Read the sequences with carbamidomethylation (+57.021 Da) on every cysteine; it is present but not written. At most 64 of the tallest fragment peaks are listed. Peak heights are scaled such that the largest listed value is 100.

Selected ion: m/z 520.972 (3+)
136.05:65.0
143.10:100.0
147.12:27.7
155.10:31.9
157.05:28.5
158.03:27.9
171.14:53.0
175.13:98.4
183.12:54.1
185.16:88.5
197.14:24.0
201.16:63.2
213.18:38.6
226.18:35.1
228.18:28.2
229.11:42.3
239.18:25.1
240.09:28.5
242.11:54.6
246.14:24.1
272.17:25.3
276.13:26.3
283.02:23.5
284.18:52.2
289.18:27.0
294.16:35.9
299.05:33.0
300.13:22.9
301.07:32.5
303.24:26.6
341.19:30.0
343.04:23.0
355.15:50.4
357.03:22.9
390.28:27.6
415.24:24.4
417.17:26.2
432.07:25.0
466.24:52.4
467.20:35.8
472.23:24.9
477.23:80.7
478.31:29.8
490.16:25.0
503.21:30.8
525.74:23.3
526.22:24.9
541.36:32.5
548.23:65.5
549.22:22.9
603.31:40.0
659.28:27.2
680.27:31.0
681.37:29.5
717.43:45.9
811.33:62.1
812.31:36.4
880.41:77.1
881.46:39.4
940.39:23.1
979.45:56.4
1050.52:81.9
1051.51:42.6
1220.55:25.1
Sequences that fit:
#1 KVLAVAVYNHYKR | very high, 99%
PTMs: none
Cleavages seen: 10 of 12
Taxon: Escherichia coli
Precursor neutral mass: 1559.894 Da
Residues whose order the peaks leave open: K1-V2, A4-V5
Annotation: 136.05 Y immonium, 157.05 y1-H2O+, 171.14 b3++, 175.13 y1+, 228.18 b2+, 294.16 y6+++, 303.24 y2+, 341.19 b3+ or b7++, 466.24 y3+, 490.16 y7++, 526.22 y8++, 548.23 b10++, 603.31 y4+, 717.43 y5+, 880.41 y6+, 881.46 y6+ 13C, 979.45 y7+, 1050.52 y8+, 1051.51 y8+ 13C, 1220.55 y10+

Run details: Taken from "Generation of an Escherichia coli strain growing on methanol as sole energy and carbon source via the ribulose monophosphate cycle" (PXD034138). The specimen is from Escherichia coli. The sample: material: cells. The protein sample was treated with trypsin for digestion. Instrument: Orbitrap Fusion Lumos. Fragment masses are of low resolution, good to about 0.5 m/z.